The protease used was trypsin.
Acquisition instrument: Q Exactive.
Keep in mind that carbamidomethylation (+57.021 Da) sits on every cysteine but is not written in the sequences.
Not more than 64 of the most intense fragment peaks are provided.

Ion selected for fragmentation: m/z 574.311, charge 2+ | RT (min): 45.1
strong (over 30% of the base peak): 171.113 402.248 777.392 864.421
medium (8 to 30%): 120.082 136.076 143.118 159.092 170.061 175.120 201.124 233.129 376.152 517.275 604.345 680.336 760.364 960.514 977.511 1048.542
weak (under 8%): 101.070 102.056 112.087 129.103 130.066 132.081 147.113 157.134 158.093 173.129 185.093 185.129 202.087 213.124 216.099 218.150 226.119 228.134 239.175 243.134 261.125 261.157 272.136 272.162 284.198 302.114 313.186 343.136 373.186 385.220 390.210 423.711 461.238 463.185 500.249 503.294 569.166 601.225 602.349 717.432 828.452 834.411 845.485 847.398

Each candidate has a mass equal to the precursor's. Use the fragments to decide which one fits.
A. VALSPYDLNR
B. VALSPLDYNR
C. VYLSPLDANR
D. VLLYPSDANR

Answer: A

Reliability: very strong, 99%
Explained peaks:
m/z 777.392: y6
m/z 171.113: b2
m/z 864.421: y7
m/z 402.248: y3
m/z 143.118: a2
m/z 680.336: y5
m/z 977.511: y8
m/z 175.120: y1
m/z 517.275: y4
m/z 201.124: internal LS
m/z 376.152: internal PYD
m/z 233.129: internal PY-CO
m/z 136.076: imm Y
m/z 760.364: y6-NH3
m/z 1048.542: y9
m/z 284.198: b3
m/z 272.162: internal ALS
m/z 185.129: internal AL
m/z 173.129: internal LS-CO
m/z 157.134: internal AL-CO
m/z 272.136: y2-NH3
m/z 463.185: internal SPYD
m/z 112.087: imm R-NH3
m/z 261.125: internal PY
m/z 461.238: internal LSPY
m/z 228.134: internal LN
m/z 385.220: y3-NH3
m/z 500.249: y4-NH3
m/z 847.398: y7-NH3
m/z 158.093: y1-NH3
m/z 185.093: internal SP
m/z 423.711: y7-H2O++